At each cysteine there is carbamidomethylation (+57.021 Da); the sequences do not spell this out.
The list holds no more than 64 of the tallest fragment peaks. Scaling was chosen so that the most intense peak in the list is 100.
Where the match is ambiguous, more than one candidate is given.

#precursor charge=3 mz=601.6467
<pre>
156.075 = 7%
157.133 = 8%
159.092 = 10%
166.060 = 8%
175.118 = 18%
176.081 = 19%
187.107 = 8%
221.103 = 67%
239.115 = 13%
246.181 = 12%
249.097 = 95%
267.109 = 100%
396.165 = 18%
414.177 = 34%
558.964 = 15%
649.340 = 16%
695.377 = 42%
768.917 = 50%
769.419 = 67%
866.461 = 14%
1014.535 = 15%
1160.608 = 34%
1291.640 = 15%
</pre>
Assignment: EHFFGARPELLEMVK
Match confidence: 90%
Not ruled out: n/a
Modifications: none
Elemental formula: C83H127N21O22S
Theoretical neutral mass: 1801.9185 Da
Mass error: -0.1 ppm
Organism: Pseudomonas aeruginosa
Order taken from the database: E1-H2, F4-L11, E12-M13, V14-K15
Peak assignments: [(239.115, "a2"), (246.181, "y2"), (249.097, "b2-H2O"), (267.109, "b2"), (396.165, "b3-H2O"), (414.177, "b3"), (649.340, "b11++"), (695.377, "y12++"), (768.917, "y13++"), (769.419, "y13++ iso1")]

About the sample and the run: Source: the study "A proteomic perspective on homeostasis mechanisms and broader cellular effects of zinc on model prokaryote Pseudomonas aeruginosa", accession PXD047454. The sample was obtained from Pseudomonas aeruginosa PAO1. Experimental condition: material: cells; medium: M9 minimal medium; time: 16 h (mid-log phase). The digesting enzyme was trypsin. The data come from Q Exactive.